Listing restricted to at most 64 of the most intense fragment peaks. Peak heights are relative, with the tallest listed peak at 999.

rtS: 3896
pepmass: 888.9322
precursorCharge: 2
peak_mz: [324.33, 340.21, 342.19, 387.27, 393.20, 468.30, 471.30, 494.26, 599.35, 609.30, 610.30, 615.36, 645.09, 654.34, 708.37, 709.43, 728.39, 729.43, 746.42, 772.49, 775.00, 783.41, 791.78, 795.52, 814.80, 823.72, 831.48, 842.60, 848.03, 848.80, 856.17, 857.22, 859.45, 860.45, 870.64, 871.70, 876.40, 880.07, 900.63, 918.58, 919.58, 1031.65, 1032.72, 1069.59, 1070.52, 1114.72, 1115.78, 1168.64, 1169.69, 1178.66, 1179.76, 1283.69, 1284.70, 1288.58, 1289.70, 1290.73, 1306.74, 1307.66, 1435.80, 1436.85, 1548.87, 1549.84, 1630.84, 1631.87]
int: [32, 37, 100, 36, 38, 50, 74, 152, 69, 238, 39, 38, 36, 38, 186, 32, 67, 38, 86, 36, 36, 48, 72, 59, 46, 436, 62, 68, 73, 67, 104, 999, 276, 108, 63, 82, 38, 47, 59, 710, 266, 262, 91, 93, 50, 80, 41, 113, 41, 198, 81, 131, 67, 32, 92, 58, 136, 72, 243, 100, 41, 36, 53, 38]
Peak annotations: 918.58 (y_8), 823.72 (y_14^2), 859.45 (b_7), 919.58 (y_8 M+1), 1031.65 (y_9), 1435.80 (y_12), 609.30 (y_5), 1178.66 (y_10), 708.37 (y_6), 494.26 (y_4), 1306.74 (y_11), 1283.69 (b_11), 1168.64 (b_10), 860.45 (b_7 M+1), 1436.85 (y_12 M+1), 342.19 (b_3), 1069.59 (b_9), 1289.70 (y_11-NH3), 1032.72 (y_9 M+1), 746.42 (b_6), 1179.76 (y_10 M+1), 471.30 (b_4), 1307.66 (y_11 M+1), 599.35 (b_5), 728.39 (b_6-H2O), 1284.70 (b_11 M+1), 831.48 (a_7), 900.63 (y_8-H2O), 1290.73 (y_11-NH3 M+1), 1630.84 (b_14), 1070.52 (b_9 M+1), 880.07 (parent-H2O^2), 1169.69 (b_10 M+1), 1548.87 (y_13), 610.30 (y_5 M+1), 393.20 (y_3), 1631.87 (b_14 M+1), 775.00 (y_13^2), 1549.84 (y_13 M+1), 324.33 (b_3-H2O), 709.43 (y_6 M+1), 1288.58 (y_11-H2O)
Proposed peptide: MPIEQM(ox)LPIVDTMDK (confidence 99%)
Modified residues: oxidation on M6 | Formula: C76H129N17O25S3 | Intensity explained: 71% | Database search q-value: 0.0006 | Protein match: Oxaloacetate decarboxylase, alpha subunit (SAMN02745229_02299, A0A1M5ZJA4) | Location: 28-42 | Organism: Butyrivibrio fibrisolvens | Order not fixed by the main ion series: P8-I9, M13-D14

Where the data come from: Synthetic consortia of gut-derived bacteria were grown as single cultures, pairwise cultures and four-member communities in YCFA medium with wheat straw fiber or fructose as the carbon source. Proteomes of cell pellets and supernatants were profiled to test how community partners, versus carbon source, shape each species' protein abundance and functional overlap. Sample details: medium: YCFA medium. The digesting enzyme was trypsin. Precursor fragmentation: CID. Fragment tolerance: 0.5 m/z.